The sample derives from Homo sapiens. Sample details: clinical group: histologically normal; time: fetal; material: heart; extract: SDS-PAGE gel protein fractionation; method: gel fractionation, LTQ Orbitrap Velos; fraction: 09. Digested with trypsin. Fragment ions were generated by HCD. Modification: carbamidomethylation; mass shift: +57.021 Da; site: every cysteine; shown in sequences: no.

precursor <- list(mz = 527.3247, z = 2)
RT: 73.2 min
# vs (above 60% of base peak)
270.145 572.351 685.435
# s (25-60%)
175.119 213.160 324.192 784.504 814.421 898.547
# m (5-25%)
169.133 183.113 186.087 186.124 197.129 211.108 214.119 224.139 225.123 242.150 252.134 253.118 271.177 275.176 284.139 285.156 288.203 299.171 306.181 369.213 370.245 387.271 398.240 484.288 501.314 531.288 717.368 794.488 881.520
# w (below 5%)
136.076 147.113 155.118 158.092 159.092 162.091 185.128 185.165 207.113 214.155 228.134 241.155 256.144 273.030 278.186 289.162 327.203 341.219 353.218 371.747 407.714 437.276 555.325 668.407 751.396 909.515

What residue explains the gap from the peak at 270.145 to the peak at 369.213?
The distance between the peaks is 99.068, which fits the residue mass of valine (V), 99.068.

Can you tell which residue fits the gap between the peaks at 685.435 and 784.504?
The spacing of 99.069 matches valine (V), whose residue mass is 99.068.

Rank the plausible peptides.
(+42.01)-LNVLANVIR [confident]

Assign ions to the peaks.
[(685.44, "y6"), (572.35, "y5"), (270.15, "b2"), (784.50, "y7"), (898.55, "y8"), (175.12, "y1"), (213.16, "int(VL)"), (501.31, "y4"), (271.18, "y2-NH3"), (398.24, "int(NVLA)"), (186.12, "int(NV-CO)"), (299.17, "int(LAN)"), (285.16, "int(ANV)"), (242.15, "a2"), (370.25, "y3-NH3"), (252.13, "b2-H2O"), (214.12, "int(NV)"), (369.21, "b3"), (253.12, "b2-NH3"), (186.09, "int(AN)"), (288.20, "y2"), (484.29, "y4-NH3"), (387.27, "y3"), (881.52, "y8-NH3"), (185.17, "int(VL-CO)"), (555.33, "y5-NH3"), (158.09, "y1-NH3"), (327.20, "int(NVL)"), (668.41, "y6-NH3"), (341.22, "a3"), (185.13, "int(LA)")]

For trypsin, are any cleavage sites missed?
Zero missed sites.